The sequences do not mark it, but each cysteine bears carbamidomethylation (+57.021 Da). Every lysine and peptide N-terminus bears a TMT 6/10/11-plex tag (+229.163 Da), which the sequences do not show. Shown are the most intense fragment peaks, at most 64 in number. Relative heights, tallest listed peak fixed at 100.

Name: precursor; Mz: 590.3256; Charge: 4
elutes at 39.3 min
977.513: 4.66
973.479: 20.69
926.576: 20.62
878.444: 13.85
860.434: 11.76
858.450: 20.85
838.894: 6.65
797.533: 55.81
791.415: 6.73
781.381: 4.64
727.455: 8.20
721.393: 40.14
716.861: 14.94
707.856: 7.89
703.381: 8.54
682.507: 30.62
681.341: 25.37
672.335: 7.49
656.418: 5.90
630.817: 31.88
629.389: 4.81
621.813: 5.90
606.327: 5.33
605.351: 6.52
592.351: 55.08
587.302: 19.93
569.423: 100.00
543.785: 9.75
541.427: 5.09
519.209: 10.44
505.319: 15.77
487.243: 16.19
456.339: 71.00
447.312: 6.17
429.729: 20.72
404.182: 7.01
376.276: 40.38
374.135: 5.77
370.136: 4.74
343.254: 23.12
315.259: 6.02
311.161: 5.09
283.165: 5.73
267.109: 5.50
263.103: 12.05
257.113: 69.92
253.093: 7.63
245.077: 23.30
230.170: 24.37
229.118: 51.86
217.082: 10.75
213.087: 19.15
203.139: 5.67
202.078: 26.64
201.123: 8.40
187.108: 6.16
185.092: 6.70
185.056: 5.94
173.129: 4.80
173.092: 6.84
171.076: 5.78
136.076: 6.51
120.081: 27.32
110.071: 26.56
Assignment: ILILDEATSSIDHESEK
Certainty: near certain
PTMs: only the fixed ones
Monoisotopic mass: 2357.2732 Da
Share of listed intensity explained: 74%
Bonds covered: 16 of 16
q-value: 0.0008
Labelled peaks:
immonium H 110.071
AT internal 173.092
SI-CO internal 173.129
SI internal 201.123
ES internal 217.082
LD internal 229.118
cleaved tag 230.170
DE internal 245.077
DH internal 253.093
HE internal 267.109
a1 315.259
b1 343.254
y1 376.276
y5++ 429.729
b2 456.339
y6++ 487.243
y2 505.319
a3 541.427
y7++ 543.785
b3 569.423
y8++ 587.302
y3 592.351
y9-H2O++ 621.813
y9++ 630.817
y10-H2O++ 672.335
y10++ 681.341
b4 682.507
y4-H2O 703.381
y11-H2O++ 707.856
y11++ 716.861
y4 721.393
y12++ 781.381
b5 797.533
y13++ 838.894
y5 858.450
b6 926.576
y6 973.479

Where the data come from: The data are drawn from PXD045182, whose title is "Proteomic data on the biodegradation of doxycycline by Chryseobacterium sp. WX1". The sample comes from Chryseobacterium sp. P567. The peptides result from digestion with trypsin. Peptides were fragmented with HCD and the spectra were recorded on Orbitrap Exploris 480.